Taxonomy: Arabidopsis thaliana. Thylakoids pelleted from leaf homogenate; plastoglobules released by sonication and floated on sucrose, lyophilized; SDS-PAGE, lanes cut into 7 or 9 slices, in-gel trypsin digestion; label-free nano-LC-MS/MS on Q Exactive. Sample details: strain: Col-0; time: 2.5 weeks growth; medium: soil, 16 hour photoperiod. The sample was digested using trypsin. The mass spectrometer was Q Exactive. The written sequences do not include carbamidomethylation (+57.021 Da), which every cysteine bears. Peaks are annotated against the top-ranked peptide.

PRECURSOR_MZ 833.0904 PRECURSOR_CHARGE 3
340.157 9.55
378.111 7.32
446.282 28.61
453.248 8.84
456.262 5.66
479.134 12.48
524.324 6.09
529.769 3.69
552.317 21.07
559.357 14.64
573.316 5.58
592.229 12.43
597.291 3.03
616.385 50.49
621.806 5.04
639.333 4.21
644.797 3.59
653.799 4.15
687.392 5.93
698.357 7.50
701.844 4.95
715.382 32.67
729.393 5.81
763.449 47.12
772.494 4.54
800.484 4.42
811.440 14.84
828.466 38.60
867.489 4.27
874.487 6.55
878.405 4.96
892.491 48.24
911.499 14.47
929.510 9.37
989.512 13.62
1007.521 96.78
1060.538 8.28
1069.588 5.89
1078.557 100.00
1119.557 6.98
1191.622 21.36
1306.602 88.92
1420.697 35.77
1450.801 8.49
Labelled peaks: y5 559.36 | y6 616.39 | y7 763.45 | y8 892.49 | y9 1007.52 | y10 1078.56 | b5 552.32 | b6 715.38 | b7 828.47 | b8 929.51 | b11 1306.60 | y8-H2O 874.49 | y9-H2O 989.51 | y10-H2O 1060.54 | b6-NH3 698.36 | b7-NH3 811.44 | b8-H2O 911.50 | a5 524.32 | internal-PNQL 453.25 | internal-PNQLYL 729.39
Leading candidate: VPNQLYLTM[+15.9949]DDLADEFGIGTLR [probable]
Elemental formula: C110H173N27O37S | Mass error: +11.5 ppm | Share of listed intensity explained: 75% | Backbone bonds with an ion: 11 of 21 | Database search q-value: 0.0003 | Observed mass: 2496.249 Da